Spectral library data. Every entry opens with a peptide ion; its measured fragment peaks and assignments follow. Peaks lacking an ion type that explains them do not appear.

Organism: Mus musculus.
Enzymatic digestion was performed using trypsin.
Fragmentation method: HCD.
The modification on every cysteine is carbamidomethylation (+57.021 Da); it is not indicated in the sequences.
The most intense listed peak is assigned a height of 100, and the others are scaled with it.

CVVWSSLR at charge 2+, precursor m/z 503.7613
133.043  10% [a1]
159.092  7% [immonium W]
175.119  6% [y1]
232.112  93% [a2]
260.106  32% [b2]
359.176  8% [b3]
375.231  5% [y3]
462.268  24% [y4]
630.334  5% [y5-H2O]
648.350  67% [y5]
729.407  6% [y6-H2O]
747.415  100% [y6]
Match confidence: very high, 99%

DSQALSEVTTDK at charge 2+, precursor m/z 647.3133
129.102  9% [y1-H2O]
147.112  7% [y1]
175.071  14% [a2]
185.054  13% [b2-H2O]
200.102  12% [int. QA]
203.065  9% [b2]
262.141  7% [y2]
313.114  23% [b3-H2O]
331.126  23% [b3]
363.187  25% [y3]
402.164  37% [b4]
417.202  7% [int. SEVT]
464.236  38% [y4]
537.277  13% [y10-H2O++]
563.306  36% [y5]
692.351  14% [y6]
779.378  100% [y7]
892.459  66% [y8]
945.484  9% [y9-H2O]
963.503  70% [y9]
1074.528  8% [y10-NH3]
Match confidence: very high, 99%